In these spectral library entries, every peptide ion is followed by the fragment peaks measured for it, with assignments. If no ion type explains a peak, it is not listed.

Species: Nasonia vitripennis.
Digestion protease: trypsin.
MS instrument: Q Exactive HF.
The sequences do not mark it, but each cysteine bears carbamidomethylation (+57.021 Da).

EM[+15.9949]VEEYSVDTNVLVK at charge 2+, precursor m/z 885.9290
129.102	60	y1-H2O
130.086	8	y1-NH3
136.076	10	imm. Y
147.112	35	y1
201.123	8	VE-CO internal
213.086	23	b2-CH4SO
229.118	35	VE internal
246.181	9	y2
259.070	76	b2-H2O
277.085	68	b2
358.142	70	b3-H2O
359.264	11	y3
376.152	30	b3
422.152	8	EEY internal
430.191	8	VDTN internal
487.185	30	b4-H2O
572.374	7	y5
616.227	10	b5-H2O
673.419	22	y6
788.449	57	y7
974.548	100	y9
1137.607	87	y10
1266.648	56	y11
Posterior probability: 99%

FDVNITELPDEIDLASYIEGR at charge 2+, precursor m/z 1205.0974
200.139	3	NI-CO internal
214.118	5	VN internal
228.134	6	NI internal
232.140	5	y2
263.102	5	b2
327.201	2	VNI internal
329.144	3	DVN internal
344.183	3	ITE internal
361.183	5	y3
362.168	4	b3
442.231	4	DVNI internal
458.222	3	NITE internal
474.264	4	y4
476.212	10	b4
561.304	5	a5
572.275	2	b5-NH3
589.298	9	b5
637.331	3	y5
672.331	4	b6-H2O
673.316	3	b6-NH3
690.349	3	b6
724.361	7	y6
795.394	6	y7
801.378	6	b7-H2O
802.364	5	b7-NH3
819.390	7	b7
908.483	11	y8
914.462	2	b8-H2O
915.445	5	b8-NH3
932.472	6	b8
1023.509	7	y9
1136.594	5	y10
1265.636	7	y11
1380.672	4	y12
1459.705	2	y13-H2O
1460.703	2	y13-NH3
1477.716	100	y13
1590.801	23	y14
1701.828	2	y15-H2O
1719.839	10	y15
1820.903	27	y16
1933.989	3	y17
Posterior probability: 99%

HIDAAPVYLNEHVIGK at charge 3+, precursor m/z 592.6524
129.102	48	y1-H2O
130.086	13	y1-NH3
136.075	100	imm. Y
147.112	16	y1
204.134	24	y2
223.155	29	a2
251.150	21	b2
303.154	19	b6++
317.217	13	y3
366.179	9	b3
381.153	8	NEH internal
437.214	9	b4
508.251	90	b5
553.346	10	y5
634.856	8	y11++
704.371	51	b7
779.408	7	y7-NH3
796.430	31	y7
867.436	20	b8
909.515	28	y8
1072.577	23	y9
Posterior probability: 99%

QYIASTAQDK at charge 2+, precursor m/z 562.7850
84.045	7	imm. Q-NH3
84.081	19	imm. K-NH3
86.097	100	imm. L/I
101.071	6	a1
129.102	44	y1-H2O
130.087	8	y1-NH3
136.076	9	imm. Y
147.112	23	y1
262.139	9	y2
264.133	19	a2
274.119	12	b2-H2O
292.128	8	b2
387.202	5	b3-H2O
388.185	11	b3-NH3
390.196	4	y3
405.212	4	b3
459.222	4	b4-NH3
461.231	6	y4
476.248	7	b4
553.777	34	p-H2O++
649.313	22	y6
720.354	34	y7
833.435	17	y8
Posterior probability: 99%

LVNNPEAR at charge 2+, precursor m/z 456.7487
70.066	14	imm. P
72.081	64	imm. V
84.045	21	imm. E-H2O
86.097	88	imm. L/I
102.055	29	imm. E
112.087	3	imm. R-NH3
158.092	5	y1-NH3
175.119	28	y1
185.165	100	a2
213.160	28	b2
236.628	4	y4++
246.156	15	y2
342.158	6	y6-NH3++
472.250	31	y4
586.293	15	y5
700.335	47	y6
Posterior probability: 98%